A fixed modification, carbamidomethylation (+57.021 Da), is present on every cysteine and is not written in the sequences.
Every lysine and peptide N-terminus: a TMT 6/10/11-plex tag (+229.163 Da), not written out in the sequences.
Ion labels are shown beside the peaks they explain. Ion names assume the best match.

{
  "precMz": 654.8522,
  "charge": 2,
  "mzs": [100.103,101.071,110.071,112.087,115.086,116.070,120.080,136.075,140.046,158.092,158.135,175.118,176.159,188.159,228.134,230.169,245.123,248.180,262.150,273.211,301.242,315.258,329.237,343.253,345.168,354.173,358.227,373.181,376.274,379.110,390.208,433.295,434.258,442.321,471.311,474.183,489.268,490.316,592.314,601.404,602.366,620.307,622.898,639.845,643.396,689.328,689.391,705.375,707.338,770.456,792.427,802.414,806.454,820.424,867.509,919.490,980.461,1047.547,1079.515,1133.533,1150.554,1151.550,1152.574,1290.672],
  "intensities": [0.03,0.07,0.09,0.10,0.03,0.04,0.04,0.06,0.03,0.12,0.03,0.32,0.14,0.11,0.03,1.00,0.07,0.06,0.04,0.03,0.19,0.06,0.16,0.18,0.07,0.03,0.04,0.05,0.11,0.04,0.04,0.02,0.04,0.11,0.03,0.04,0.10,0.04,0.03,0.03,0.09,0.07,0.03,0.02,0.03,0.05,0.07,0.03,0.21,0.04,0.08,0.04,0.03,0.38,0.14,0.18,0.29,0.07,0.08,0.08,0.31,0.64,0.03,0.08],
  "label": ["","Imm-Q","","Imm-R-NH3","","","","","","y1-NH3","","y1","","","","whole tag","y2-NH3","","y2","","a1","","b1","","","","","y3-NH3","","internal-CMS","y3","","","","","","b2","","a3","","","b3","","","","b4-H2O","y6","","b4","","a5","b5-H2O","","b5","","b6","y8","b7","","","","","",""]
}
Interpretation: VCMSLVQSR (99%)
Modifications: only the fixed ones | Elemental formula: C51[13C]4H98N15[15N]O16S2 | Share of listed intensity explained: 55% | Backbone bonds with an ion: 8 of 8 | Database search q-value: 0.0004 | Protein: 26S proteasome non-ATPase regulatory subunit 1 (NEMVEDRAFT_v1g193603, A7SUA4) | Taxon: Nematostella vectensis | Measured neutral mass: 1307.690 Da | Order not fixed by the main ion series: none

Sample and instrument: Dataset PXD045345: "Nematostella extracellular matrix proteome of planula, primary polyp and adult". The analysed material came from Nematostella vectensis. Conditions of this sample: material: decellularized mesoglea (extracellular matrix). The proteins were cleaved with trypsin. Run on Q Exactive.